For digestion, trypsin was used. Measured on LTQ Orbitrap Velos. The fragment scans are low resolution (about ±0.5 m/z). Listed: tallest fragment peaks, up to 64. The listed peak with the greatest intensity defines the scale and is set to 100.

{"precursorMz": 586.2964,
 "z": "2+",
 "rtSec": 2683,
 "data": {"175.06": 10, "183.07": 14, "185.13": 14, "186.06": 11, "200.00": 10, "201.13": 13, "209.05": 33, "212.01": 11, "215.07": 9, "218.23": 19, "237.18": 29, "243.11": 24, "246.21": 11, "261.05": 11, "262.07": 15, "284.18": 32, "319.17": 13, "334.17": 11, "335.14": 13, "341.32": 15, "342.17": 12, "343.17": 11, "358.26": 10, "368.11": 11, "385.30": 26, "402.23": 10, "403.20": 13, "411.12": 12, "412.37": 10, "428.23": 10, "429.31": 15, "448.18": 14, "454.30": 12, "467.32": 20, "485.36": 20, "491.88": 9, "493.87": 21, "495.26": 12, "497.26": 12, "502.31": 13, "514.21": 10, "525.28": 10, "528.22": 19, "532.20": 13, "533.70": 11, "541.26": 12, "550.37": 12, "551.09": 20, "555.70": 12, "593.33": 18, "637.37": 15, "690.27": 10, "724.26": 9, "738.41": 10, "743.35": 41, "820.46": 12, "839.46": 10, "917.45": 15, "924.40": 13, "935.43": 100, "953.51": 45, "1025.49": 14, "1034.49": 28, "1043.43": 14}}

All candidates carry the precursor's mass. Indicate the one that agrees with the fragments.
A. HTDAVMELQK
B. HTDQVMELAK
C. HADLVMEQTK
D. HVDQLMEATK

Choose D, HVDQLMEATK. b and y ions matched: 3 for A, 5 for B, 6 for C and 11 for D.

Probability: 99%
Explained peaks: y3 (319.17); y4 (448.18); y7 (820.46); y8 (935.43); y9 (1034.49); b2 (237.18); b5 (593.33); b6 (724.26); b8 (924.40); b9 (1025.49); y8-18 (917.45); b3-18 (334.17); a2 (209.05)